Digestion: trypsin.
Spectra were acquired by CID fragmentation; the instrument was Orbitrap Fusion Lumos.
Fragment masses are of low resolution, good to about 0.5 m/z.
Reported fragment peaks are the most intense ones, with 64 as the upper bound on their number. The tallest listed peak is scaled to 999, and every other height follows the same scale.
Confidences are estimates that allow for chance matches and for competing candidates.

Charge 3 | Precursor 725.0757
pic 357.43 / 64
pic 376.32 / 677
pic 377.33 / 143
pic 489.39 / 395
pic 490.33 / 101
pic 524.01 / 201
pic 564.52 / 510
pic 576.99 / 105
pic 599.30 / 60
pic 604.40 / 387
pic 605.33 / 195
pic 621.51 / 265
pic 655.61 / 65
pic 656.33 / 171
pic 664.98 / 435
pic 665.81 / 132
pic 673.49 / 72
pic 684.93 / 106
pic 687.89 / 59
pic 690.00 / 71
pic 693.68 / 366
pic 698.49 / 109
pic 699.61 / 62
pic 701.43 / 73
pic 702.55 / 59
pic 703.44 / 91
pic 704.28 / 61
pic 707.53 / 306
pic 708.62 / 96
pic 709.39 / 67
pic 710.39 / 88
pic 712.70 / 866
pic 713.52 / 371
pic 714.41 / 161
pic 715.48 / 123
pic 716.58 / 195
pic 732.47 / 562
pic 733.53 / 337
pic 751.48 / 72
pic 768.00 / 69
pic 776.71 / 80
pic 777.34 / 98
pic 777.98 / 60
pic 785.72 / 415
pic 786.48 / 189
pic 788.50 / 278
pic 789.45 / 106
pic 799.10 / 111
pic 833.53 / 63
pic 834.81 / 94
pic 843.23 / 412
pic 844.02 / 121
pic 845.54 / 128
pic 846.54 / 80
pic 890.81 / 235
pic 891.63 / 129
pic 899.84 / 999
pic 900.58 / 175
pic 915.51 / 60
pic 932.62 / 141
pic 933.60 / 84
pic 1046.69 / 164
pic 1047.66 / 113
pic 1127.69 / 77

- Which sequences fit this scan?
  SK[+229.1629]VEDPEINSIQDIK[+229.1629]
Match confidence: 99%

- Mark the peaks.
  376.32 -> y1; 377.33 -> y1 iso1; 489.39 -> y2; 490.33 -> y2 iso1; 524.01 -> y7^2; 564.52 -> b8^2; 604.40 -> y3; 605.33 -> y3 iso1; 621.51 -> b9^2; 664.98 -> b10^2; 673.49 -> b4; 693.68 -> y10^2; 732.47 -> y4; 733.53 -> y4 iso1; 785.72 -> b12^2; 788.50 -> b5; 789.45 -> b5 iso1; 843.23 -> b13^2; 845.54 -> y5; 846.54 -> y5 iso1; 899.84 -> b14^2; 915.51 -> y6-17; 932.62 -> y6; 933.60 -> y6 iso1; 1046.69 -> y7; 1047.66 -> y7 iso1; 1127.69 -> b8

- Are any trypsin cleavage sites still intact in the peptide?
  Yes, 1; the enzyme did not cut after K2.

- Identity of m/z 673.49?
  Ion: b4. m/z: 673.49. Corresponds to the first 4 residues (SKVE), charge 1+.

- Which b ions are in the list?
  b4, b5, b8, b9, b10, b12, b13 and b14.